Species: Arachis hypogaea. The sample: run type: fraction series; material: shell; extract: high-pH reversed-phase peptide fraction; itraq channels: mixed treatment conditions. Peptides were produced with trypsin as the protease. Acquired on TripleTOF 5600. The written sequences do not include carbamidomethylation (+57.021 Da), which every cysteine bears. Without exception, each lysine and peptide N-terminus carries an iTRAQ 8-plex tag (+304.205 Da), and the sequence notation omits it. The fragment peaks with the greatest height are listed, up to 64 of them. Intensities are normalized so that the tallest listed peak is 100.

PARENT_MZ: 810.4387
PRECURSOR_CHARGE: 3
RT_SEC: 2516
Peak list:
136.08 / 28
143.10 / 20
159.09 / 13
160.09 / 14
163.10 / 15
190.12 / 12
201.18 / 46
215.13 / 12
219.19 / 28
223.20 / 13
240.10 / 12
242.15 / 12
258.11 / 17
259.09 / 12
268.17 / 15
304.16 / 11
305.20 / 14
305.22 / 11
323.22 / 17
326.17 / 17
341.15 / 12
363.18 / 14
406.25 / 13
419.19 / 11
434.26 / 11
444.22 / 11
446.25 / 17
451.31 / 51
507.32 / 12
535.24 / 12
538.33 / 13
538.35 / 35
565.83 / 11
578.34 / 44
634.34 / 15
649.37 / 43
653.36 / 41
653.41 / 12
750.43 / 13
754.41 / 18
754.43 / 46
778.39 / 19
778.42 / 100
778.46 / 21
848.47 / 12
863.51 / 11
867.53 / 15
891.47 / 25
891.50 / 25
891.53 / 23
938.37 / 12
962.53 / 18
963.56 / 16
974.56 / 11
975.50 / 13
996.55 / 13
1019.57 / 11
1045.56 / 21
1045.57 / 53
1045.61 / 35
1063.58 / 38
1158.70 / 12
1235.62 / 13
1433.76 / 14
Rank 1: TTAAELATIQEELTN(+0.98)SK (98%)
Mods: deamidation on N15; Elemental formula: C90[13C]14H177N25[15N]2O38; Calculated mass: 2428.3158 Da; Error: -8.9 ppm; Share of listed intensity explained: 41%; Cleavages seen: 12 of 16; Observed mass: 2428.294 Da; Residues whose order the peaks leave open: T1-T2, I9-E11, T14-N15
Assigned peaks: 451.31 (y1); 538.35 (y2); 754.43 (y4); 867.53 (y5); 434.26 (y5²⁺); 996.55 (y6); 507.32 (b2); 578.34 (b3); 649.37 (b4); 778.42 (b5); 891.50 (b6); 962.53 (b7); 1063.58 (b8); 1433.76 (b11); 1235.62 (y8-H2O); 1045.57 (b8-H2O); 863.51 (a6)